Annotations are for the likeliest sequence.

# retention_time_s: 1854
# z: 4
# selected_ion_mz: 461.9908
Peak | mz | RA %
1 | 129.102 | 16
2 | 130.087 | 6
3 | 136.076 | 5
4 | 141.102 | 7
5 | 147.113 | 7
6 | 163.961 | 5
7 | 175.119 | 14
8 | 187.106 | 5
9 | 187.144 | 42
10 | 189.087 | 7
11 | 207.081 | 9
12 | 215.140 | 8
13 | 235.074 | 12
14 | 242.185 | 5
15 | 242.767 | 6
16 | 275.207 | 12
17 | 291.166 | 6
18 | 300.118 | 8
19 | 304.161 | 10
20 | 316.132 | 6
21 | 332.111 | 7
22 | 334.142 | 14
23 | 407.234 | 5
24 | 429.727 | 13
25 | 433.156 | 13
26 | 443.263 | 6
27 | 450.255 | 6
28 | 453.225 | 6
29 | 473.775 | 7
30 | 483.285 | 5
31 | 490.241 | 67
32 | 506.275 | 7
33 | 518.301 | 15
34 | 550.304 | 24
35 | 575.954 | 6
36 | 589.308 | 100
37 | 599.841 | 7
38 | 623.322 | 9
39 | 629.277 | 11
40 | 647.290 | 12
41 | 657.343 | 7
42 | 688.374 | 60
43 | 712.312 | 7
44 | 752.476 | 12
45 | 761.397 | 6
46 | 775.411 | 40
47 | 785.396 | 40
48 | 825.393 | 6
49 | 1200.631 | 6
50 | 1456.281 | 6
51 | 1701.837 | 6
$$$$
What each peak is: 147.11 y1; 275.21 y2; 752.48 y6; 450.26 y7++; 550.30 y9++; 599.84 y10++; 657.34 y11++; 215.14 b2; 647.29 b6; 129.10 y1-H2O; 130.09 y1-NH3; 506.28 y8-NH3++; 518.30 y9-CH4SO++; 629.28 b6-H2O; 187.14 a2; 332.11 int. SED; 433.16 int. TSED
Peptide matches:
#1 TITSEDVAEM(ox)HNILKK, 99%
PTMs: oxidation on M10 | Precursor mass error: -0.5 ppm | Explained intensity: 29% | Stretches of unproven order: T1-I2, T3-E5, A8-E9, H11-L14
Further peaks fit a co-eluting peptide: M(ox)SVVWER (2+, m/z 461.73): 175.12 y1; 235.07 b2; 304.16 y2; 334.14 b3; 490.24 y3; 589.31 y4; 688.37 y5; 775.41 y6

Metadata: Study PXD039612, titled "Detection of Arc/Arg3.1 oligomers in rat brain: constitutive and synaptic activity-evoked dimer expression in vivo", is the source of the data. The origin of the sample is Rattus norvegicus. Proteolysis: trypsin. Acquired on Orbitrap Exploris 480 with HCD.